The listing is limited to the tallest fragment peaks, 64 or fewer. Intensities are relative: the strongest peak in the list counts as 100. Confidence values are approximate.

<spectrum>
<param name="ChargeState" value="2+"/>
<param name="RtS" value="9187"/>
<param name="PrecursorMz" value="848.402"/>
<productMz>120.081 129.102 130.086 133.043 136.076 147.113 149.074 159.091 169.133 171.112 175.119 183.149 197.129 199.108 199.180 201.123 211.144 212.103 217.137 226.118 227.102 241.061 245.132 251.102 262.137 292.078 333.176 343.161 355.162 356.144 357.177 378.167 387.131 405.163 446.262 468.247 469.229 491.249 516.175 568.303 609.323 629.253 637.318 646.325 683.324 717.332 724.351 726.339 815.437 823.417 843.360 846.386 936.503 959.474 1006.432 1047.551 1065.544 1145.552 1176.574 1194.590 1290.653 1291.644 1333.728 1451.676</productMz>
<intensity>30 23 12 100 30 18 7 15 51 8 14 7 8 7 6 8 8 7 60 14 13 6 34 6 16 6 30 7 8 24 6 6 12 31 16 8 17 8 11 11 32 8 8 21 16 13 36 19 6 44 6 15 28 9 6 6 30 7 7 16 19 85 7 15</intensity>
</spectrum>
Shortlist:
#1 LMC(cam)PQ(deam)EIVDYIADK - 0.99
Modified residues: carbamidomethylation on C3 and deamidation on Q5
Molecular formula: C74H118N16O25S2
Calculated monoisotopic mass: 1694.7895 Da
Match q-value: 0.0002
Source protein: Acyl carrier protein, mitochondrial (Ndufab1, Q9CR21)
Taxon: Mus musculus
Measured neutral mass: 1694.789 Da
Order not fixed by the main ion series: L1-M2
Fragment ions:
- 147.11: y1
- 262.14: y2
- 333.18: y3
- 446.26: y4
- 609.32: y5
- 724.35: y6
- 823.42: y7
- 936.50: y8
- 1065.54: y9
- 1194.59: y10
- 1291.64: y11
- 646.33: y11^2+
- 1451.68: y12
- 726.34: y12^2+
- 245.13: b2
- 405.16: b3
- 129.10: y1-H2O
- 130.09: y1-NH3
- 1176.57: y10-H2O
- 637.32: y11-H2O^2+
- 717.33: y12-H2O^2+
- 217.14: a2
- 199.11: internal PQ(deam)-CO
- 227.10: internal PQ(deam)
- 292.08: internal MC(cam)
- 356.14: internal PQ(deam)E
- 378.17: internal VDY
- 387.13: internal C(cam)PQ(deam)
- 469.23: internal PQ(deam)EI
- 491.25: internal IVDY
- 516.18: internal C(cam)PQ(deam)E
- 683.32: internal PQ(deam)EIVD
- 133.04: immonium C(cam)
- 136.08: immonium Y

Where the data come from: Source species: Mus musculus. Sample conditions: genotype: wild type. The peptides result from digestion with trypsin. The measurements used Q Exactive Plus as the mass spectrometer and HCD for fragmentation.